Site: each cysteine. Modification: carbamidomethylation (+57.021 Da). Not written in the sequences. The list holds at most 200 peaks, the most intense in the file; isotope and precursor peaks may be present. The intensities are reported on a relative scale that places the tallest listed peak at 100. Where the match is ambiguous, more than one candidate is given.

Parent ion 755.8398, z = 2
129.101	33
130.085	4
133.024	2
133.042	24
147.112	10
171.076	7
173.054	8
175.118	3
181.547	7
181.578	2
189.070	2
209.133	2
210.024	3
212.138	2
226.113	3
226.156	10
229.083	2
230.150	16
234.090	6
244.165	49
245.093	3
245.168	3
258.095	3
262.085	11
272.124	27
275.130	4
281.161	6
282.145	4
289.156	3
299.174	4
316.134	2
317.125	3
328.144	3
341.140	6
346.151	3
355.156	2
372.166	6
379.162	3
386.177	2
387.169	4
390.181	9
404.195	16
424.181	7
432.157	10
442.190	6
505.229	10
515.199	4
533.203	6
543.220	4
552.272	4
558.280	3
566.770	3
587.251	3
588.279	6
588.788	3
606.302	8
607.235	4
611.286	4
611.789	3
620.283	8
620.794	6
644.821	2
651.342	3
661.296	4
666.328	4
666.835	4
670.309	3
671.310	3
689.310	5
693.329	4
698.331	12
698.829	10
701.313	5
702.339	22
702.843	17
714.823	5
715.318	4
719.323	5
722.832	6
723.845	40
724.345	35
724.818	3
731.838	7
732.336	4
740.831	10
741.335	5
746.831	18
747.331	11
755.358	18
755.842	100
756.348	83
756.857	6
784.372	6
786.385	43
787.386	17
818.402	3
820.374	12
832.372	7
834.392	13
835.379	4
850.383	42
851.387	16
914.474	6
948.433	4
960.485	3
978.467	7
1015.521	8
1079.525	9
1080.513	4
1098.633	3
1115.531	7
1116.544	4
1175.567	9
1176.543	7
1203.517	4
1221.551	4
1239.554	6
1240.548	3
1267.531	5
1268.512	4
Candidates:
1. DGVCTKPM(+15.99)TTCPK: high
Molecular formula: C60H103N17O22S3
Monoisotopic mass: 1509.6626 Da
Bond coverage: 10 of 12
Species: Homo sapiens
Peaks accounted for:
129.101 y1-18
130.085 y1-17
133.042 Imm-C(cam)
147.112 y1
173.054 b2
226.156 y2-18
244.165 y2
245.168 y2 isotope
272.124 b3
317.125 internal GVC
387.169 y3-17
390.181 internal CTK
404.195 y3
432.157 b4
515.199 b5-18
533.203 b5
588.279 y5-18
606.302 y5
611.286 y10-18^2+
611.789 y10-18^2+ isotope
620.283 y10^2+
661.296 b6
666.328 y12-64^2+
666.835 y12-64^2+ isotope
689.310 y12-18^2+
698.331 y12^2+
698.829 y12^2+ isotope
723.845 precursor-64^2+
724.345 precursor-64^2+ isotope
746.831 precursor-18^2+
747.331 precursor-18^2+ isotope
755.842 precursor^2+
756.348 precursor^2+ isotope
756.857 precursor^2+ 2nd isotope
786.385 y7-64
787.386 y7-64 isotope
832.372 y7-18
850.383 y7
851.387 y7 isotope
914.474 y8-64
978.467 y8
1015.521 y9-64
1079.525 y9
1203.517 b11-64
1221.551 y10-18
1239.554 y10
1240.548 y10 isotope
1267.531 b11

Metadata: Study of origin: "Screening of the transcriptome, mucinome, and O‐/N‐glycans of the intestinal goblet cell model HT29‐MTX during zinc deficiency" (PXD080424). Source organism: Homo sapiens. The protein sample was treated with trypsin for digestion. Instrument and fragmentation method: Orbitrap Eclipse, HCD.